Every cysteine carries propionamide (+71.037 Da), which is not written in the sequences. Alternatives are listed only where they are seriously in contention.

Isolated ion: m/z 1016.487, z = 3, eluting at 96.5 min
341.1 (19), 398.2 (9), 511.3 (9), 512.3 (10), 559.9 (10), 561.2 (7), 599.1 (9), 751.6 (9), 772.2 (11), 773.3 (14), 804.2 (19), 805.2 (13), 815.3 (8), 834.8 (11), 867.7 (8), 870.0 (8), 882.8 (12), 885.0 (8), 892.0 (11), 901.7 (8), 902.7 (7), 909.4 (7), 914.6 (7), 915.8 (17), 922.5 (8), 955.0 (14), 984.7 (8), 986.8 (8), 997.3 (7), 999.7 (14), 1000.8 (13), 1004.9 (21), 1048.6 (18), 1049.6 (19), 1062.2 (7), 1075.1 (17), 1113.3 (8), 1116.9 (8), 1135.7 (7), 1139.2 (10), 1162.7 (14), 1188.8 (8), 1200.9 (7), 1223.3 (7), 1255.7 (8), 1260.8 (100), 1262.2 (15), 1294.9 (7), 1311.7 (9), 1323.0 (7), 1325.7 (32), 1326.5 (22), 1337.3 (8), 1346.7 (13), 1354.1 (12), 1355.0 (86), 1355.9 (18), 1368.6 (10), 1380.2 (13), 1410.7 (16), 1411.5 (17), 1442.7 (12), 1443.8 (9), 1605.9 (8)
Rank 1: EGQDVPLKPDAEYPEW[Dioxidation]LFEM[Oxidation]NLGPPK 0.35
Marked peaks:
y3: 341.1
y4: 398.2
y7: 772.2
y9: 1048.6
y13: 1605.9
y14 2+: 885.0
b13: 1442.7
b22 2+: 1325.7
b23 2+: 1354.1
y5 or b5-H2O: 511.3
b13 M+1: 1443.8

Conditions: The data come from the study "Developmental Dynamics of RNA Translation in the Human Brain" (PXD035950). The sample was taken from Homo sapiens. Conditions of this sample: material: neurons. Enzyme used for proteolysis: trypsin. Note that the data were acquired on LTQ Orbitrap Velos with CID fragmentation. The fragment scans are low resolution (about ±0.5 m/z).